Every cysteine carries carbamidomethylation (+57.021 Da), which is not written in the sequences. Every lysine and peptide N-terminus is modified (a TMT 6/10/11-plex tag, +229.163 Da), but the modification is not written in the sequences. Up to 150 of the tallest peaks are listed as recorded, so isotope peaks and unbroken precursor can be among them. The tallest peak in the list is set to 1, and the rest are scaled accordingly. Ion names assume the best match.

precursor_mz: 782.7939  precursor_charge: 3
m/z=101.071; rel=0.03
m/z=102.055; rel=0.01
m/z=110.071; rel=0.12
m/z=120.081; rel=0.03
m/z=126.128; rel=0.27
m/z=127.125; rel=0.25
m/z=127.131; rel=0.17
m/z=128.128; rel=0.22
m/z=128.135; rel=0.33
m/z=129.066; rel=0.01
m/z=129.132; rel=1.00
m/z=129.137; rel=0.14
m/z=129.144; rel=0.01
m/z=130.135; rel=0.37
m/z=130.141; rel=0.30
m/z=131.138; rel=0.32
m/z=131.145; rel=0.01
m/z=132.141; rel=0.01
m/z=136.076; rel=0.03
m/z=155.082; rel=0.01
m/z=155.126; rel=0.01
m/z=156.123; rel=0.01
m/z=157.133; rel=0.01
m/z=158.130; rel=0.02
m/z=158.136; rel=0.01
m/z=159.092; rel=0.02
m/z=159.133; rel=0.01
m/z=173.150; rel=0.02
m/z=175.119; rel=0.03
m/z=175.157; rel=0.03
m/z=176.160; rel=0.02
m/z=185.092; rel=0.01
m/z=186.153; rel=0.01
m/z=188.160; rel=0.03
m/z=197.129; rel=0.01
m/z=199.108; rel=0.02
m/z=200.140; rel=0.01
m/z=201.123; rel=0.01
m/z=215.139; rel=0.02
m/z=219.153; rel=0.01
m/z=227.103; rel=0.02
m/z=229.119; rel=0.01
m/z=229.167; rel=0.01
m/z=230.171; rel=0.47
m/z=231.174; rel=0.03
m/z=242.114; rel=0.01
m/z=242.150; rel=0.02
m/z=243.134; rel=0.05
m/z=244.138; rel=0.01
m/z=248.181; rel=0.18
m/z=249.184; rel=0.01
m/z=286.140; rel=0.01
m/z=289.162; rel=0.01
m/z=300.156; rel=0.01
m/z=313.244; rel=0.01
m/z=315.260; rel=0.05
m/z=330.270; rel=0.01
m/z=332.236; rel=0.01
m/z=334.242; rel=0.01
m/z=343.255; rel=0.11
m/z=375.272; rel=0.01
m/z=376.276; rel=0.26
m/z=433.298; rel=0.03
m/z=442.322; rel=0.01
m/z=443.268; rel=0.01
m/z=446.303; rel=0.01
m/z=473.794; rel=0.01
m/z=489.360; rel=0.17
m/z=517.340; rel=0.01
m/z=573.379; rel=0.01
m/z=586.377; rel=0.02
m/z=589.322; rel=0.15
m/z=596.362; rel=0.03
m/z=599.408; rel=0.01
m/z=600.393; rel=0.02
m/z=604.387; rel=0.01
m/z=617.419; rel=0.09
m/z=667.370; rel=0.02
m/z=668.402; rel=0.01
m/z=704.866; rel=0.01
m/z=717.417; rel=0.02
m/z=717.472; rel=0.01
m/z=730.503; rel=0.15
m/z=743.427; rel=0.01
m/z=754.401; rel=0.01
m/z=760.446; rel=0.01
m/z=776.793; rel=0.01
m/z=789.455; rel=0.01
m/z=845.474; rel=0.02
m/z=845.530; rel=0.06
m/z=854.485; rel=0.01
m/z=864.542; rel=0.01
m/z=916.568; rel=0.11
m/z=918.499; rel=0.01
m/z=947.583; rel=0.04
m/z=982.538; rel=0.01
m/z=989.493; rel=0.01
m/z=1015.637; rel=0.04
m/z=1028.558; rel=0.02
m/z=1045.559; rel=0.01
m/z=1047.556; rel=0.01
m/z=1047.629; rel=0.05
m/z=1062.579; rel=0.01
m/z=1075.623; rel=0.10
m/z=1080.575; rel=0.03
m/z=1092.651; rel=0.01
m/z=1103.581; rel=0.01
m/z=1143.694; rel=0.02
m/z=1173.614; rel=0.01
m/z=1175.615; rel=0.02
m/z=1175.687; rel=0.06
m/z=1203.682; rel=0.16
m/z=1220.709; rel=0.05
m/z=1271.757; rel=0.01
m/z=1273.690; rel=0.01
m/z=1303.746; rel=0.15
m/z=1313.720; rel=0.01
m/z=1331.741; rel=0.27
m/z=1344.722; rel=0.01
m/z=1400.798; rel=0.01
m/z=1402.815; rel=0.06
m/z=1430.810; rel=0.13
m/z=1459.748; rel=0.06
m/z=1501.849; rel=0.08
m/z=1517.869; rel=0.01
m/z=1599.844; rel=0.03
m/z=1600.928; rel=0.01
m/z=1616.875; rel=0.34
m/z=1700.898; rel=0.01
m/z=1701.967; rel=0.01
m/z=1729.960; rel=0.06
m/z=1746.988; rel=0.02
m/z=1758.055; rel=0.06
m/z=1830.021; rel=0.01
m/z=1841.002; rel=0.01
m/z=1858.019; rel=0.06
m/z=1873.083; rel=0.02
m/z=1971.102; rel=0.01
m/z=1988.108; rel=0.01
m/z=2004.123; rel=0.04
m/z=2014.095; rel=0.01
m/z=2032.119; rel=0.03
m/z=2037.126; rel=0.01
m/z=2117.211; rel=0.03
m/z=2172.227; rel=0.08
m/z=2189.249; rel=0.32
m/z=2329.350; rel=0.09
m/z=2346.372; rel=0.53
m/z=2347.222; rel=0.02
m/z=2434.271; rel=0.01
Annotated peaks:
376.276 y1
489.360 y2
617.419 y3
730.503 y4
845.530 y5
916.568 y6
1015.637 y7
1143.694 y8
1271.757 y9
1400.798 y10
1758.055 y11
1873.083 y12
2004.123 y13
343.255 b1
589.322 b3
473.794 b4++
1075.623 b5
1203.682 b6
1331.741 b7
1430.810 b8
1501.849 b9
1616.875 b10
1729.960 b11
1858.019 b12
1971.102 b13
599.408 y3-H2O
600.393 y3-NH3
1313.720 b7-H2O
1599.844 b10-NH3
1841.002 b12-NH3
315.260 a1
446.303 a2
1047.629 a5
1175.687 a6
1303.746 a7
1402.815 a8
1701.967 a11
1830.021 a12
776.793 p-H2O+++
2346.372 p
201.123 int(DL-CO)
229.119 int(DL)
242.150 int(LQ)
286.140 int(VAD)
300.156 int(ADL)
743.427 int(KEQQ)
101.071 imm(Q)
102.055 imm(E)
230.171 intact tag
126.128 reporter ion
127.125 reporter ion
127.131 reporter ion
128.128 reporter ion
128.135 reporter ion
129.132 reporter ion
129.137 reporter ion
129.144 reporter ion
130.135 reporter ion
130.141 reporter ion
131.138 reporter ion
131.145 reporter ion
132.141 reporter ion isotope
231.174 intact tag isotope
Suggested sequence: LMDKEQQVADLQLK
Conf.: very high
Chemical formula: C95[13C]12H183N22[15N]3O30S
Calculated monoisotopic mass: 2345.3597 Da
Explained intensity: 78%
Bond coverage: 13 of 13
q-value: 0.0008
Species: Homo sapiens

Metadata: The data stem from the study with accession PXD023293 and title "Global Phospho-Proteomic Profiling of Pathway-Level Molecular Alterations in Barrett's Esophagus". Sample origin: Homo sapiens. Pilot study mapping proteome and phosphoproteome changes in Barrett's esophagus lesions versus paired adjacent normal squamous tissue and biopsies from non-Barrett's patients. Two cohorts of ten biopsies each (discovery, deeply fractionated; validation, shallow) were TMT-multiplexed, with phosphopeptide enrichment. Enzyme: trypsin. The instrument was Q Exactive HF-X. Charge deconvolution was applied to those fragments whose charge was readable.